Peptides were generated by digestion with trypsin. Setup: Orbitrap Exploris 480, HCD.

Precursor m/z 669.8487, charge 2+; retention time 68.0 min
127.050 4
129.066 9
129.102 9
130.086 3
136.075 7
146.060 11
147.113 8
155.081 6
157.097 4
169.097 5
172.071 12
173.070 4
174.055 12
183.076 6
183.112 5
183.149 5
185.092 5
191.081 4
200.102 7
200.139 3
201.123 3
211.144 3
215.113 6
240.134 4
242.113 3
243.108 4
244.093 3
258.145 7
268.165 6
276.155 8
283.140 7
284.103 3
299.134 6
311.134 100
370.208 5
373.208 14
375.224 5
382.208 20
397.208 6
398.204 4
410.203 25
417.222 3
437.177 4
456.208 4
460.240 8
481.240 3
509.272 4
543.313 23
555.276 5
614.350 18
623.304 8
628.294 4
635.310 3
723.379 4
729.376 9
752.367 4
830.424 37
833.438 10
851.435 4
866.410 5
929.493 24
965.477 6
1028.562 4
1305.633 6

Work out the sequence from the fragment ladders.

The 2+ precursor at m/z 669.8487 corresponds to a neutral mass of 1337.683 Da.

Here is the y series, read from the C-terminus and starting from water plus a proton (19.018):
y1 147.113: +128.095 = K
y2 276.155: +129.042 = E
y3 375.224: +99.069 = V
y5 543.313: +168.089 = a gap (could be A + P, in either order)
y6 614.350: +71.037 = A
y7 729.376: +115.026 = D
y8 830.424: +101.048 = T
y9 929.493: +99.069 = V
y10 1028.562: +99.069 = V
MH+ minus the last y ion: 310.13 = a gap (could be F + Y, in either order)

b series read N-terminus first; origin at a proton (1.007):
b ion 183.076: +182.069 = a gap, left open
b ion 311.134: +128.058 = Q
b ion 410.203: +99.069 = V
b ion 509.272: +99.069 = V

These steps get as far as (182.069 Da)QVVTDA(168.089 Da)VEK, leaving the gaps open.

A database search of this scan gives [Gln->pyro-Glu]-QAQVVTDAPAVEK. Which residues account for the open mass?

182.069: [Gln->pyro-Glu]-QA, 182.069 by calculation
168.089: PA, 168.090 by calculation
Total: 1337.683 Da calculated, 1337.683 Da from the precursor.

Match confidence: very high, 99%
What each peak is: 129.102 [y1-H2O]; 130.086 [y1-NH3]; 147.113 [y1]; 155.081 [a2]; 169.097 [internal AP]; 183.076 [b2]; 183.112 [internal VT-H2O]; 200.102 [internal AQ]; 201.123 [internal VT]; 240.134 [internal APA]; 258.145 [y2-H2O]; 268.165 [internal PAV]; 276.155 [y2]; 283.140 [a3]; 311.134 [b3]; 375.224 [y3]; 382.208 [a4]; 397.208 [internal PAVE]; 410.203 [b4]; 509.272 [b5]; 543.313 [y5]; 614.350 [y6]; 729.376 [y7]; 830.424 [y8]; 929.493 [y9]; 1028.562 [y10]